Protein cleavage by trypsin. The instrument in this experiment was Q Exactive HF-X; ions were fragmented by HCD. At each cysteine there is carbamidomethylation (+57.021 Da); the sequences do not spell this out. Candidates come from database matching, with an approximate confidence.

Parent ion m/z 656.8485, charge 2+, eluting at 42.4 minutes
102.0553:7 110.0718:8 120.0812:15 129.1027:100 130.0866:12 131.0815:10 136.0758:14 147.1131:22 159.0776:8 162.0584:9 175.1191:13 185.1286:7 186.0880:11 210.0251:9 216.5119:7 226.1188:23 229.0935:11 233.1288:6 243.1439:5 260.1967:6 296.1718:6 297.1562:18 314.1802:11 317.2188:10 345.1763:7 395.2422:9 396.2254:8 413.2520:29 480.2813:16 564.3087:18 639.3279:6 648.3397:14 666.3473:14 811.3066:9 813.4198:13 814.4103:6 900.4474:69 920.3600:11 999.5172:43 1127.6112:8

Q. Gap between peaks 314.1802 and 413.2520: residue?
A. Delta = 99.0718; match: valine (V) (residue mass 99.0684).

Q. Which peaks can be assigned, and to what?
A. 129.1027 [y1-18] | 900.4474 [y8] | 999.5172 [y9] | 413.2520 [b4] | 147.1131 [y1] | 297.1562 [b3-17] | 564.3087 [y10^2+] | 480.2813 [y4] | 120.0812 [imm(F)] | 136.0758 [imm(Y)] | 666.3473 [y6] | 648.3397 [p-17^2+] | 813.4198 [y7] | 130.0866 [y1-17] | 314.1802 [b3] | 186.0880 [b2] | 317.2188 [y3] | 395.2422 [b4-18] | 1127.6112 [y10] | 396.2254 [b4-17] | 102.0553 [imm(E)] | 296.1718 [b3-18] | 260.1967 [y2] | 243.1439 [int NK]

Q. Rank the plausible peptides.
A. ANKVSFGEYGLK (firm)

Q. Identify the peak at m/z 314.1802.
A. m/z 314.1802 is b3: the first 3 residues (ANK), charge 1+.

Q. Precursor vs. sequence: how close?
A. We calculate m/z 656.8484, so the error is +0.1 ppm.

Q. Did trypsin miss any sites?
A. After K3; 1 in total.